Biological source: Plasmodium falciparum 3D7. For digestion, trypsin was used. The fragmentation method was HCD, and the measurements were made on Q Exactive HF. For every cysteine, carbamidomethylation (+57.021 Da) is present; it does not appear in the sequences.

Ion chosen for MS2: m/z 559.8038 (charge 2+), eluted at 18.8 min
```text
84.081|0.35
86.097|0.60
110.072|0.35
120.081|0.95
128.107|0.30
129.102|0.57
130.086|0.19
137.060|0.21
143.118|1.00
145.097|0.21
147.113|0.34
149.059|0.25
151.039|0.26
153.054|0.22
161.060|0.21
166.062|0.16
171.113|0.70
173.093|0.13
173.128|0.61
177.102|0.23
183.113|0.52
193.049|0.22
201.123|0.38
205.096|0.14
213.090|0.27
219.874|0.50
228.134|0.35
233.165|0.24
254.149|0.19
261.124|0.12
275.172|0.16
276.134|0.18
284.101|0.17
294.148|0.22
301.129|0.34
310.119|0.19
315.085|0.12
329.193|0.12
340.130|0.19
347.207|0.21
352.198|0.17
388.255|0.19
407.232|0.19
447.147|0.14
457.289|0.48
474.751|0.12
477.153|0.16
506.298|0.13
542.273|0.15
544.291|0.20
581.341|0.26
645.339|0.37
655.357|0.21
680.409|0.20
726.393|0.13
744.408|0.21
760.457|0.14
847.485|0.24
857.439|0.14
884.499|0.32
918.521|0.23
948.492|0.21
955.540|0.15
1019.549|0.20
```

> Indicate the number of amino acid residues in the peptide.
It has 10 residues.

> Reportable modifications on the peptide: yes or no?
Affirmative: oxidation on M9.

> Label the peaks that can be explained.
y1	147.113
y2	294.148
y3	407.232
y4	544.291
y5	645.339
y6	744.408
y8	948.492
y8^2	474.751
b2	171.113
b3	228.134
y1-H2O	129.102
y1-NH3	130.086
y5-CH4SO	581.341
y6-CH4SO	680.409
y6-H2O	726.393
y8-CH4SO	884.499
y9-CH4SO	955.540
a2	143.118
internal AGF	276.134
internal THL	352.198
imm K-NH3	84.081
imm L/I	86.097
imm H	110.072
imm F	120.081

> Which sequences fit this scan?
- VAGFVTHLM(+15.99)K - 0.99

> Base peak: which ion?
m/z 143.118 is assigned as a2, that is, the first 2 residues (VA), charge 1+, minus CO.

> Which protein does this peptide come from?
40S ribosomal protein S17, putative (PF3D7_1242700, Q8I502), residues 50 to 59.

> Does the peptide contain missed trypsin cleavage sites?
Zero missed sites.

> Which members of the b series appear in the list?
b2 and b3.